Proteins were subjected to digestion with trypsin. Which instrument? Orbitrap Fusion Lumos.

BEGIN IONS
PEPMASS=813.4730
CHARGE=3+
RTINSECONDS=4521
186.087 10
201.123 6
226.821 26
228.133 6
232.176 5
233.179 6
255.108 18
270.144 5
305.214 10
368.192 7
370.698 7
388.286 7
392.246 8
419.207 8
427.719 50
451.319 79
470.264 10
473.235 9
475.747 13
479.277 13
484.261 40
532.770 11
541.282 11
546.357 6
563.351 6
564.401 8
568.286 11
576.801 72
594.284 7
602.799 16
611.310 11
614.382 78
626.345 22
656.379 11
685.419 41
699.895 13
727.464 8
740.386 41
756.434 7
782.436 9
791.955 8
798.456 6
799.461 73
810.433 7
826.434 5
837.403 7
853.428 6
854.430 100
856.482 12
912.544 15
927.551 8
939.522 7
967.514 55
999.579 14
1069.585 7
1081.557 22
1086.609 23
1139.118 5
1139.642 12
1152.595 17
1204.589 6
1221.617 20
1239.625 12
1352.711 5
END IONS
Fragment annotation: 451.319 = y1, 564.401 = y2, 727.464 = y3, 927.551 = y5, 563.351 = b4^2+, 656.379 = b6^2+, 699.895 = b7^2+, 756.434 = b8^2+, 791.955 = b9^2+, 856.482 = b10^2+, 305.214 = intact tag
Call: [TMTpro]-K[TMTpro]YPQADSLAEYLK[TMTpro]
Match probability: 90%
Could also be: none
Modified residues: a TMTpro tag on the N-terminus, a TMTpro tag on K1 and a TMTpro tag on K13; Precursor mass error: -2.7 ppm; Matched intensity: 14%; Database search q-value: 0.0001; Measured neutral mass: 2437.397 Da
Probably mixed in: [TMTpro]-SSFNNINASISSINAYK[TMTpro] [z=3] - 479.277 = b2, 614.382 = y2, 626.345 = b3, 685.419 = y3, 740.386 = b4, 799.461 = y4, 854.430 = b5, 912.544 = y5, 967.514 = b6, 999.579 = y6, 1081.557 = b7, 1086.609 = y7, 1152.595 = b8, 1239.625 = b9, 1352.711 = b10